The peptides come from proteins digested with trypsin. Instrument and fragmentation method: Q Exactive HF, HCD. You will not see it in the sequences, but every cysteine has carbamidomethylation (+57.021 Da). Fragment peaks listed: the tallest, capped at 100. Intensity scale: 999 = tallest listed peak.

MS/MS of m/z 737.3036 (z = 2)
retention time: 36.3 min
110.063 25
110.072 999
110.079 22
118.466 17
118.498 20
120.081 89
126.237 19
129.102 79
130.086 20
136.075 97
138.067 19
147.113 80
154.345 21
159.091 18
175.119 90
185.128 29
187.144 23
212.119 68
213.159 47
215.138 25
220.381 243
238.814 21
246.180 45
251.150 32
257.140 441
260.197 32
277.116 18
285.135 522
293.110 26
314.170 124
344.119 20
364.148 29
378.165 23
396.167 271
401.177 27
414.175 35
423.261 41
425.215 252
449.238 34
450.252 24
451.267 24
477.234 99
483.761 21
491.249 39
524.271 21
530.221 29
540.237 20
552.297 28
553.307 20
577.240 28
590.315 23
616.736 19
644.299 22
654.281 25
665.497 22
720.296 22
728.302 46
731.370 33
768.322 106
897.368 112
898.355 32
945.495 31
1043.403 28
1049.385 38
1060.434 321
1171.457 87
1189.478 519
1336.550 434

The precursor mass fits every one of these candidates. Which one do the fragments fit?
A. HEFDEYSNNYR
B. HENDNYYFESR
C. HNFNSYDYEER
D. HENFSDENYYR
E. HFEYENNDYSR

Choose E, HFEYENNDYSR. b and y ion matches: 4 for A, 2 for B, 2 for C, 2 for D and 13 for E.

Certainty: very high, 99%
Ion assignments: 175.12 = y1 | 425.22 = y3 | 540.24 = y4 | 654.28 = y5 | 768.32 = y6 | 897.37 = y7 | 1060.43 = y8 | 1189.48 = y9 | 1336.55 = y10 | 285.14 = b2 | 414.18 = b3 | 577.24 = b4 | 1049.39 = b8 | 1043.40 = y8-17 | 1171.46 = y9-18 | 396.17 = b3-18 | 257.14 = a2 | 728.30 = prec-18^2 | 277.12 = internal FE | 344.12 = internal NND | 110.07 = immonium H | 120.08 = immonium F | 136.08 = immonium Y